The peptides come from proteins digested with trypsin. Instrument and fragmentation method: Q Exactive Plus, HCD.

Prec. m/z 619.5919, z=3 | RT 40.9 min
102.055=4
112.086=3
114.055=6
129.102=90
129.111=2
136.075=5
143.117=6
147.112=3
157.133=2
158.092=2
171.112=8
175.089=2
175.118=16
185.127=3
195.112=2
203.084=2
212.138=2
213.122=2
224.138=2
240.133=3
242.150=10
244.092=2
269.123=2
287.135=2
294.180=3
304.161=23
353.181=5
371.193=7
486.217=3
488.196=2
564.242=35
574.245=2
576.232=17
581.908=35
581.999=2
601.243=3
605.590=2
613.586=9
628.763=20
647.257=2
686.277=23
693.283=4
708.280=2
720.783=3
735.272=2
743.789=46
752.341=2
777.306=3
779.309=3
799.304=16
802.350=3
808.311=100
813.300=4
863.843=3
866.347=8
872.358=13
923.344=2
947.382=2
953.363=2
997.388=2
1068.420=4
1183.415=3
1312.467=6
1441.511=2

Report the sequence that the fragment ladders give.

The precursor appears at m/z 619.5919 with charge 3+; its neutral mass is 1855.754 Da.

y series, reading in from the C-terminus, initial value water plus a proton (19.018):
y1 175.118: +156.100 = R
y2 304.161: +129.043 = E
y4 564.242: +260.081 = a gap, perhaps E + M
y5 693.283: +129.041 = E
y6 808.311: +115.028 = D
Last y ion to MH+: 1048.45 = an unresolved gap

With a proton (1.007) as the starting point, the b ladder from the N-terminus reads:
b1 114.055: +113.048 = A with the terminal +42.01
b2 242.150: +128.095 = K
b3 371.193: +129.043 = E
b4 486.217: +115.024 = D
b5 601.243: +115.026 = D

Across the two ladders, b 601.243 to the complement of y 808.311: 448.21 = an unresolved gap

These singly charged ions give only part of the sequence: (+42.01)-AKEDD(448.21 Da)DE(260.081 Da)ER.

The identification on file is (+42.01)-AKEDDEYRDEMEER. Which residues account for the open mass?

EYR accounts for the 448.21 gap (calc. 448.207).
ME accounts for the 260.081 gap (calc. 260.083).
Calculated mass 1855.753 Da; observed 1855.754 Da.

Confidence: 99%
Peaks accounted for:
175.12: y(1)
304.16: y(2)
564.24: y(4)
693.28: y(5)
808.31: y(6)
628.76: y(9) 2+
686.28: y(10) 2+
743.79: y(11) 2+
872.36: y(13) 2+
581.91: y(13) 3+
114.06: b(1)
242.15: b(2)
371.19: b(3)
486.22: b(4)
601.24: b(5)
647.26: b(10) 2+
777.31: b(12) 2+
158.09: y(1)-NH3
287.14: y(2)-NH3
947.38: y(7)-NH3
735.27: y(11)-NH3 2+
799.30: y(12)-H2O 2+
863.84: y(13)-NH3 2+
224.14: b(2)-H2O
353.18: b(3)-H2O
613.59: precursor-H2O 3+
488.20: int KEDD
102.06: imm. E
112.09: imm. R-NH3
136.08: imm. Y